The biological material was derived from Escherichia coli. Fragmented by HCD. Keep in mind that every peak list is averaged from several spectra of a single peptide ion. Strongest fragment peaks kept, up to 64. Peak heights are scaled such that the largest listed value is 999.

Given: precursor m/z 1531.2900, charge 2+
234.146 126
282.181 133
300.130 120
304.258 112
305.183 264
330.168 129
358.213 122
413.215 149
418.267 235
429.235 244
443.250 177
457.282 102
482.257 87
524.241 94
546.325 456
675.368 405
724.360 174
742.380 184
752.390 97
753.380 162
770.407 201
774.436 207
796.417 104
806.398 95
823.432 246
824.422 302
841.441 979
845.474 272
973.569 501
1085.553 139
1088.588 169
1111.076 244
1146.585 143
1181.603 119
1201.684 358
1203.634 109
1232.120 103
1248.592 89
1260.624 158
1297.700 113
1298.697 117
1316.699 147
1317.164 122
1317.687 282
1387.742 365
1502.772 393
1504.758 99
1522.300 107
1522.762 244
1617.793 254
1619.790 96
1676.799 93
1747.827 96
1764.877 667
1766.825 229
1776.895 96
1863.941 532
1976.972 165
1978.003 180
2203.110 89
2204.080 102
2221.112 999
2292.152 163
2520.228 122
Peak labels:
234.146 → y2 +SK
305.183 → y3 +A
418.267 → y4 +L
546.325 → y6 +GA
675.368 → y7 +E
774.436 → y8 +V
845.474 → y9 +A
973.569 → y10 +K
1088.588 → y11 +D
1201.684 → y12 +L
1316.699 → y13 +D
1387.742 → y14 +A
1502.772 → y15 +D
1617.793 → y16 +D
1764.877 → y17 +F
1863.941 → y18 +V
2221.112 → y21 +PFI
1111.076 → y21++
2292.152 → y22 +A
1146.585 → y22++
1203.634 → y23++ +N
1232.120 → y24++ +G
2520.228 → y25 +G
1260.624 → y25++
1317.164 → y26++ +L
429.235 → b4
770.407 → b8
841.441 → b9 +A
1085.553 → b11 +PF
1297.700 → b13 +IV
1298.697 → y13-H2O
1747.827 → y17-NH3
2203.110 → y21-H2O
2204.080 → y21-NH3
282.181 → b3-H2O
752.390 → b8-H2O
753.380 → b8-NH3
823.432 → b9-H2O
824.422 → b9-NH3
1181.603 → b12-NH3
1522.300 → p-H2O++
1522.762 → p-NH3++
300.130 → int(GGNA)
330.168 → int(SLE)
358.213 → int(PFI)
443.250 → int(SLEL)
457.282 → int(PFIV)
1317.687 → y26++ M+1
ID: VSLELGGNAPFIVFDDADLDKAVEGALASK - 0.99
Formula: C137H217N33O46 | Monoisotopic mass: 3060.5655 Da | Source protein: Succinate-semialdehyde dehydrogenase [NADP(+)] GabD (gabD, P25526) | Position in protein: 252-281 | Species: Escherichia coli